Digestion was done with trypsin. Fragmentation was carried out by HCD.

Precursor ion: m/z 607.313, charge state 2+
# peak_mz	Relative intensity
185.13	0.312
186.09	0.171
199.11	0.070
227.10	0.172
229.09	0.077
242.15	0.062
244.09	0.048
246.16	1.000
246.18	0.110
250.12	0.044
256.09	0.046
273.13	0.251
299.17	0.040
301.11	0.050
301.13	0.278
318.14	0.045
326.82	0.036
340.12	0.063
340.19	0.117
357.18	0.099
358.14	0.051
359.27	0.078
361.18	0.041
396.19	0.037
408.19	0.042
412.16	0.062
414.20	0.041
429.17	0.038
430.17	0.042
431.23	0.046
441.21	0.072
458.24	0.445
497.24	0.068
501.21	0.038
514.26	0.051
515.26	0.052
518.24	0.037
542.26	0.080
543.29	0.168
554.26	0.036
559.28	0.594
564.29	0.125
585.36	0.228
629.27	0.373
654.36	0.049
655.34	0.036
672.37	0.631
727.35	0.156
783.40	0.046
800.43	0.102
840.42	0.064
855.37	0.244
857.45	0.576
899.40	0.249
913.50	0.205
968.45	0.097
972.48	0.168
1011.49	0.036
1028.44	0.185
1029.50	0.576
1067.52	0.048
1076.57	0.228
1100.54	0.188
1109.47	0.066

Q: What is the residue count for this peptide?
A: 12 residues long.

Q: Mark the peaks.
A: 246.16 [y2]; 361.18 [y3]; 458.24 [y4]; 559.28 [y5]; 672.37 [y6]; 800.43 [y7]; 857.45 [y8]; 972.48 [y9]; 1029.50 [y10]; 515.26 [y10++]; 1100.54 [y11]; 185.13 [b2]; 242.15 [b3]; 357.18 [b4]; 414.20 [b5]; 542.26 [b6]; 655.34 [b7]; 441.21 [y4-NH3]; 654.36 [y6-H2O]; 783.40 [y7-NH3]; 840.42 [y8-NH3]; 1011.49 [y10-H2O]; 396.19 [b5-H2O]; 514.26 [a6]; 199.11 [internal TP]; 244.09 [internal AGD]; 299.17 [internal GQL]; 301.11 [internal DGQ]; 358.14 [internal GDGQ]

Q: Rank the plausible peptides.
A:
1) LAGDGQLTPDAR (0.99)
Likely interfering peptide: NAEGDYGFNAR (2+, m/z 607.27): 186.09 [b2]; 564.29 [y5]; 727.35 [y6]; 899.40 [y8]; 1028.44 [y9]